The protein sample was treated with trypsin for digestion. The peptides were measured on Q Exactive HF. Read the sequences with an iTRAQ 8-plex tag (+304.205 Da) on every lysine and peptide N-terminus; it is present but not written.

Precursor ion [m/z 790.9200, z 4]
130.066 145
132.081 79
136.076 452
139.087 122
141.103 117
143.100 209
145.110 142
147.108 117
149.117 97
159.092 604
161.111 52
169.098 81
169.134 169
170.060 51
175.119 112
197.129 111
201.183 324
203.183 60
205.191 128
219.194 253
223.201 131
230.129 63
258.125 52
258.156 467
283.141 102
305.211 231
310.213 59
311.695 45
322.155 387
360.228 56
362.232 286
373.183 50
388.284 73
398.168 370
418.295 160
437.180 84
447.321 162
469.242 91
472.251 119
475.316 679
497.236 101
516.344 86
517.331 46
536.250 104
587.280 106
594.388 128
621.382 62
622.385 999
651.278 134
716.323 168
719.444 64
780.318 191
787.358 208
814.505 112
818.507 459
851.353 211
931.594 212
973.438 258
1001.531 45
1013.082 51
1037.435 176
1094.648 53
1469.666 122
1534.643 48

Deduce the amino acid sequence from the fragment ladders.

Neutral mass 3159.651 Da (precursor m/z 790.9200, 4+).

With water plus a proton (19.018) as the starting point, the y ladder from the C-terminus reads:
y1 175.119: +156.101 = R
y2 322.155: +147.036 = M(+15.99)
y3 437.180: +115.025 = D
y4 536.250: +99.070 = V
y5 651.278: +115.028 = D
y6 780.318: +129.040 = E
y7 851.353: +71.035 = A
y8 1037.435: +186.082 = W
Last y ion to whole peptide (MH+): 2123.22 = a gap that this step does not resolve

b series from the N-terminal end, starting value H+ (1.007):
b1 362.232: +361.225 = G with the terminal +304.21
b2 475.316: +113.084 = L/I
b3 622.385: +147.069 = F
b4 719.444: +97.059 = P
b5 818.507: +99.063 = V
b6 931.594: +113.087 = L/I
b7 1094.648: +163.054 = Y

From b 1094.648, y 1037.435 and the neutral mass: 1029.58 = a gap that this step does not resolve

These steps get as far as GLFPVLY[gap 1029.58]WAEDVDM[+15.9949]R, leaving the gaps open. Mass does not tell L from I, so L stands for either.

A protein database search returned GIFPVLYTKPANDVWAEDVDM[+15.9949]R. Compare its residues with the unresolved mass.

- TK[+304.2054]PANDV: calculated 1029.576, observed 1029.58
Total: 3159.652 Da calculated, 3159.651 Da from the precursor.

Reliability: confident
Peak identities:
* 175.119 = y1
* 322.155 = y2
* 437.180 = y3
* 536.250 = y4
* 651.278 = y5
* 780.318 = y6
* 851.353 = y7
* 1037.435 = y8
* 362.232 = b1
* 475.316 = b2
* 622.385 = b3
* 719.444 = b4
* 818.507 = b5
* 931.594 = b6
* 1094.648 = b7
* 814.505 = b9++
* 1013.082 = b13++
* 258.156 = y2-CH4SO
* 373.183 = y3-CH4SO
* 472.251 = y4-CH4SO
* 587.280 = y5-CH4SO
* 716.323 = y6-CH4SO
* 787.358 = y7-CH4SO
* 973.438 = y8-CH4SO
* 1469.666 = y13-CH4SO
* 447.321 = a2
* 594.388 = a3
* 141.103 = PA-CO internal
* 169.098 = PA internal
* 169.134 = PV-CO internal
* 197.129 = PV internal
* 230.129 = WA-CO internal
* 258.125 = WA internal
* 283.141 = PAN internal
* 310.213 = PVL internal
* 398.168 = PAND internal
* 497.236 = PANDV internal
* 136.076 = immonium Y
* 159.092 = immonium W
* 305.211 = intact tag